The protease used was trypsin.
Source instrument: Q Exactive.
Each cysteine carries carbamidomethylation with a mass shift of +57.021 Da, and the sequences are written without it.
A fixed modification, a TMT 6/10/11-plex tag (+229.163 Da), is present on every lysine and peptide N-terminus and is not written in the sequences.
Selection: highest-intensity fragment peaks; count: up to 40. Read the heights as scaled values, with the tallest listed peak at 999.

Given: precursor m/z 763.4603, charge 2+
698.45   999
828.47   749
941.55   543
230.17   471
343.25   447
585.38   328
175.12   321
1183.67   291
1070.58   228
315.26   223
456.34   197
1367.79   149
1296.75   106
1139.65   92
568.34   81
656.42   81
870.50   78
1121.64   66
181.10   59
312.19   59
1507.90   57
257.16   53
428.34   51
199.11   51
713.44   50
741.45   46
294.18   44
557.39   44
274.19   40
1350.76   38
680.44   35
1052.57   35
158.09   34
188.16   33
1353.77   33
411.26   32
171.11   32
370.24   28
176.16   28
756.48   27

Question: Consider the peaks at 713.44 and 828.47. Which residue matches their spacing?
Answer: The gap is 115.03, which matches aspartate (D), residue mass 115.03.

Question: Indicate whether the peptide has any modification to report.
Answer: None to report.

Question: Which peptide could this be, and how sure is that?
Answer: LIEAGDLPTIVR [firm]

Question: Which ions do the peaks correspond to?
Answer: 175.12 -> y1, 274.19 -> y2, 698.45 -> y6, 870.50 -> y8, 1070.58 -> y10, 1183.67 -> y11, 343.25 -> b1, 456.34 -> b2, 585.38 -> b3, 656.42 -> b4, 713.44 -> b5, 828.47 -> b6, 941.55 -> b7, 1139.65 -> b9, 158.09 -> y1-NH3, 257.16 -> y2-NH3, 370.24 -> y3-NH3, 568.34 -> y5-NH3, 680.44 -> y6-H2O, 1052.57 -> y10-H2O, 1121.64 -> b9-H2O, 315.26 -> a1, 428.34 -> a2, 557.39 -> a3, 171.11 -> internal PT-CO, 181.10 -> internal PT-H2O, 199.11 -> internal PT, 294.18 -> internal LPT-H2O, 312.19 -> internal LPT, 411.26 -> internal PTIV, 230.17 -> intact tag

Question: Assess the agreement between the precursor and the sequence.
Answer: Error -1.2 ppm vs. calculated m/z 763.4612.

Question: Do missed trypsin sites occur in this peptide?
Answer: Count: 0.

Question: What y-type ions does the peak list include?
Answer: y1, y2, y6, y8, y10 and y11.